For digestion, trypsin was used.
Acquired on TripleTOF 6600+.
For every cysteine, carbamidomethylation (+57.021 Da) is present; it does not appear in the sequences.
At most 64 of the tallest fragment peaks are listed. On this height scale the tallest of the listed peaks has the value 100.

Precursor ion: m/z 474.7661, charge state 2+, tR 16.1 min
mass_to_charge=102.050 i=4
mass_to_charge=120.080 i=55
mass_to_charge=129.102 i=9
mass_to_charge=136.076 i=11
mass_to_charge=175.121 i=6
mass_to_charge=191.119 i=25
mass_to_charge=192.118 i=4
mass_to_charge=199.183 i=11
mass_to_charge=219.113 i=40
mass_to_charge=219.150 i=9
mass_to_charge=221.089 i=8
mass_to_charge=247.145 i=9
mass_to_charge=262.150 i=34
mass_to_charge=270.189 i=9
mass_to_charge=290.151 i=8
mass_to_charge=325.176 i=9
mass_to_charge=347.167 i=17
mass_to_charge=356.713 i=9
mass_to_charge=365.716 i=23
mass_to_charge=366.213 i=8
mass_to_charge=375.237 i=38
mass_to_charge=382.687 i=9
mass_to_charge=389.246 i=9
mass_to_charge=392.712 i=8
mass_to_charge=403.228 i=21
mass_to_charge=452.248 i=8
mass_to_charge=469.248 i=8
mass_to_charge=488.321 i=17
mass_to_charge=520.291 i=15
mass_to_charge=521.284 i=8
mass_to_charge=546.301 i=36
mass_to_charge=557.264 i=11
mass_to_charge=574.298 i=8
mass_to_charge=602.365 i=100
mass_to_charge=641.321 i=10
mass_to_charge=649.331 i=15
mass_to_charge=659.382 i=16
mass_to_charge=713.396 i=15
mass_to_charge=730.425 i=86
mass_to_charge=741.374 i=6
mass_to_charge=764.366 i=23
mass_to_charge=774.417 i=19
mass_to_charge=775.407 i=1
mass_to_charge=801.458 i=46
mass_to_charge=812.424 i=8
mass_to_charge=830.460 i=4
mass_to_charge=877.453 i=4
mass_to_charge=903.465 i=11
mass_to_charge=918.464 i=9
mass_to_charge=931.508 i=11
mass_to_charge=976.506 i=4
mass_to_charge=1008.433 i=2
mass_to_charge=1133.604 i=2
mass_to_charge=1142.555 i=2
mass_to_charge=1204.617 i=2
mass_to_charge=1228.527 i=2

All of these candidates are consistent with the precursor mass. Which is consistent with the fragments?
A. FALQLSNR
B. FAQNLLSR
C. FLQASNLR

B, namely FAQNLLSR. The b and y ions that match come to 6 for A, 12 for B and 3 for C.

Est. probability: 99%
Annotated peaks:
120.080: imm. F
175.121: y1
191.119: a2
219.113: b2
262.150: y2
347.167: b3
356.713: y6-H2O^2
365.716: y6^2
375.237: y3
392.712: y7-NH3^2
488.321: y4
557.264: b5-NH3
574.298: b5
602.365: y5
713.396: y6-NH3
730.425: y6
774.417: b7
801.458: y7